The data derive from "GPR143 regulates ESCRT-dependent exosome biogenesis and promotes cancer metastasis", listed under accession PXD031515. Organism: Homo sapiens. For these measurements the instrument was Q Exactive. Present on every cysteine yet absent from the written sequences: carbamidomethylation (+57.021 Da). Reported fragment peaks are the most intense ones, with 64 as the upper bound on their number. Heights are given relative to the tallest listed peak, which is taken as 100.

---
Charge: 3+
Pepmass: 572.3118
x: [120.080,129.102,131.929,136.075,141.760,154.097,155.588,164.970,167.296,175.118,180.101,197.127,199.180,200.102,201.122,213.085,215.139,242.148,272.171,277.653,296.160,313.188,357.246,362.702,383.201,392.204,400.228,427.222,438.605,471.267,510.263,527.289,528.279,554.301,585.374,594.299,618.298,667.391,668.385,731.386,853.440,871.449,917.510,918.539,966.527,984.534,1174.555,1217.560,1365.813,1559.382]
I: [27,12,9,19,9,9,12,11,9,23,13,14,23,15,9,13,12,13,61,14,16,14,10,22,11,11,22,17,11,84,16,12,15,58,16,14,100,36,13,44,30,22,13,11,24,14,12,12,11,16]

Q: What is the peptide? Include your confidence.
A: QALQSLTELLM(+15.99)AQPR, 99%

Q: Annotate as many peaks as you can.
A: 175.118 y1; 272.171 y2; 400.228 y3; 471.267 y4; 618.298 y5; 731.386 y6; 200.102 b2; 313.188 b3; 528.279 b5; 871.449 b8; 984.534 b9; 383.201 y3-17; 554.301 y5-64; 667.391 y6-64; 296.160 b3-17; 510.263 b5-18; 853.440 b8-18; 966.527 b9-18; 197.127 LT-18 internal; 201.122 SL internal; 215.139 LT internal; 242.148 LQ internal; 668.385 y6-64 M+1

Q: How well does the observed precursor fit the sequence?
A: The calculated value is m/z 572.3101, and the resulting error is +3.0 ppm.